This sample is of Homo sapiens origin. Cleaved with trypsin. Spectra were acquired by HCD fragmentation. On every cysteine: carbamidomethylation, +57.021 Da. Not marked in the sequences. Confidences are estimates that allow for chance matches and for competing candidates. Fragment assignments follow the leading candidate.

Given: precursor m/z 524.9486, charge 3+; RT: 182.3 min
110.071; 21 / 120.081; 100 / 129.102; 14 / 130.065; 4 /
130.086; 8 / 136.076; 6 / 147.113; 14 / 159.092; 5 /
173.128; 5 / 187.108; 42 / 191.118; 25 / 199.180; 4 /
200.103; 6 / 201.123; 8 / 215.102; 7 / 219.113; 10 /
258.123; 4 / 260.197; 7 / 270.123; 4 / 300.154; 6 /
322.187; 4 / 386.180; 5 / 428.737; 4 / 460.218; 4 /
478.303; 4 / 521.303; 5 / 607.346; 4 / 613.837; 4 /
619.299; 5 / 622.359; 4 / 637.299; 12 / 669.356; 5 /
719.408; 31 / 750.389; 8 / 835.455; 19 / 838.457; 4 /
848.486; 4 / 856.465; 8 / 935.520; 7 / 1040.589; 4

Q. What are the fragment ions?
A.
H immonium	110.071
F immonium	120.081
y1-H2O+	129.102
y1-NH3+	130.086
y1+	147.113
W immonium	159.092
a2+	191.118
AQ internal	200.103
b2+	219.113
WA internal	258.123
y2+	260.197
AIH internal	322.187
AQW internal	386.180
y7++	428.737
PTFN internal	460.218
y4+	521.303
y10++	613.837
y5+	622.359
y11-NH3++	669.356
y6+	719.408
y7-H2O+	838.457
y7+	856.465
y9+	1040.589

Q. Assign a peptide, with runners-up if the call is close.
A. FAQWAIHPTFNLK 99%

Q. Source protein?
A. E3 ubiquitin-protein ligase RNF135 (RNF135, Q8IUD6), residues 254 to 266.